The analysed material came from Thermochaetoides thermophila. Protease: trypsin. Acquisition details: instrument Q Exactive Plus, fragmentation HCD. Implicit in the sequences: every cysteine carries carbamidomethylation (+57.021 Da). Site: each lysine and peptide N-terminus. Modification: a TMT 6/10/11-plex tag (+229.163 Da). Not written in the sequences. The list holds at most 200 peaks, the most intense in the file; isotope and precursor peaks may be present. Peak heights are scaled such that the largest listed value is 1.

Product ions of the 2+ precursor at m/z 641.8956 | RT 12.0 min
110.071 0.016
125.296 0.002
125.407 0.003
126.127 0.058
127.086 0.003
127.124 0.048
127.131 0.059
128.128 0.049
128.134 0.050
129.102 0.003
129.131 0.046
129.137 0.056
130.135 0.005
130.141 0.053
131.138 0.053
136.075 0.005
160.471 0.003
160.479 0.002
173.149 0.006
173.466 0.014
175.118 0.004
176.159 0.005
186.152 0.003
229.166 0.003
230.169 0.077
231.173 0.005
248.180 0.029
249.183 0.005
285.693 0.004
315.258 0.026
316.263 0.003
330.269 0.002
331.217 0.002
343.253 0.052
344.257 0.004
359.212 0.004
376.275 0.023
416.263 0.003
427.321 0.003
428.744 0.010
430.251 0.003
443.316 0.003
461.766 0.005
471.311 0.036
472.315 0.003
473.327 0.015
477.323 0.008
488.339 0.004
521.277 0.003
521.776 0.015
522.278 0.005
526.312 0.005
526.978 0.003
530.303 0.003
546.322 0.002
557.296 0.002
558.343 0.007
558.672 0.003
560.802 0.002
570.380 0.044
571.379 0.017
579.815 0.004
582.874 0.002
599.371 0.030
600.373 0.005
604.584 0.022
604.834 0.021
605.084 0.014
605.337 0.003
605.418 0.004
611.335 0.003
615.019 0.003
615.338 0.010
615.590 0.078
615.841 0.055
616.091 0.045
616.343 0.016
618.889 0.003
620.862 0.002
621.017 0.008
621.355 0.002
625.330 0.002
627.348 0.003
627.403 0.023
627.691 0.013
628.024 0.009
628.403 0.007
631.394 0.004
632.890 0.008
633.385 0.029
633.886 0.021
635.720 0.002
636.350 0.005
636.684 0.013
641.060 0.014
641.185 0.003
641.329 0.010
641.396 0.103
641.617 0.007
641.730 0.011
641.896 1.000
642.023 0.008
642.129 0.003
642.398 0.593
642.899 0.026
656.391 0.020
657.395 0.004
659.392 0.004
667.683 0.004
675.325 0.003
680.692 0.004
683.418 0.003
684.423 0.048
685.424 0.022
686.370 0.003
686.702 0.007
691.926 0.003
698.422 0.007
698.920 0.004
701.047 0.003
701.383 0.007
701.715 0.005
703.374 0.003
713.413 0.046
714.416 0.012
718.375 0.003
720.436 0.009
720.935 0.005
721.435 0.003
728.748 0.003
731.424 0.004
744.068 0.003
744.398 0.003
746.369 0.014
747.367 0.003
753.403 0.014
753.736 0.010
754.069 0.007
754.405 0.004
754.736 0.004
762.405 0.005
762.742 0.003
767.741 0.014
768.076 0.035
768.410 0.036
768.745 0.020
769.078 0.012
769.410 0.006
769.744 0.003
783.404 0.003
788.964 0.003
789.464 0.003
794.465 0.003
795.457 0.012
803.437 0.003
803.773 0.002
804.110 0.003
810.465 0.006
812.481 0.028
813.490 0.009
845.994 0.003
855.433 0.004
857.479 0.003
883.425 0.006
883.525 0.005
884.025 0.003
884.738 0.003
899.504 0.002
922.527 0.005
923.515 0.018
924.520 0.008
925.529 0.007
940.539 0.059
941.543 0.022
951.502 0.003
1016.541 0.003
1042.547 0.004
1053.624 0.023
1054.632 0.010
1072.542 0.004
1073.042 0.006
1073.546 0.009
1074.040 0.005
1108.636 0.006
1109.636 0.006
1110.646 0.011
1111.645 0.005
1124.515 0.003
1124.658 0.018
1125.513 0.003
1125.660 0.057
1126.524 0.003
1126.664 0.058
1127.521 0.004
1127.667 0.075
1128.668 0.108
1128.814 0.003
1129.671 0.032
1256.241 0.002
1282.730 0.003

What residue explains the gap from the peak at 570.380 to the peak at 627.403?
Gap 57.023: glycine (G), residue mass 57.021.

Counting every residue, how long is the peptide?
Residue count: 8.

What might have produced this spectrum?
#1 IQQGGPPK (prob. 99%)

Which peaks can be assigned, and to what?
376.275 (y1) | 473.327 (y2) | 570.380 (y3) | 627.403 (y4) | 684.423 (y5) | 812.481 (y6) | 940.539 (y7) | 343.253 (b1) | 471.311 (b2) | 599.371 (b3) | 656.391 (b4) | 713.413 (b5) | 810.465 (b6) | 795.457 (y6-17) | 923.515 (y7-17) | 315.258 (a1) | 443.316 (a2) | 632.890 (precursor-18^2+) | 633.385 (precursor-17^2+) | 641.896 (precursor^2+) | 230.169 (intact tag) | 126.127 (tag reporter) | 127.124 (tag reporter) | 127.131 (tag reporter) | 128.128 (tag reporter) | 128.134 (tag reporter) | 129.131 (tag reporter) | 129.137 (tag reporter) | 130.135 (tag reporter) | 130.141 (tag reporter) | 131.138 (tag reporter) | 231.173 (intact tag isotope) | 316.263 (a1 isotope) | 344.257 (b1 isotope) | 472.315 (b2 isotope) | 571.379 (y3 isotope) | 600.373 (b3 isotope) | 628.403 (y4 isotope) | 633.886 (precursor-17^2+ isotope) | 642.398 (precursor^2+ isotope) | 642.899 (precursor^2+ 2nd isotope) | 657.395 (b4 isotope) | 685.424 (y5 isotope) | 714.416 (b5 isotope) | 813.490 (y6 isotope) | 924.520 (y7-17 isotope) | 925.529 (y7-17 2nd isotope) | 941.543 (y7 isotope)

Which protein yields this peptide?
methylcrotonoyl-CoA carboxylase (CTHT_0013320, G0S1E6, Chaetomium thermophilum), residues 122 to 129.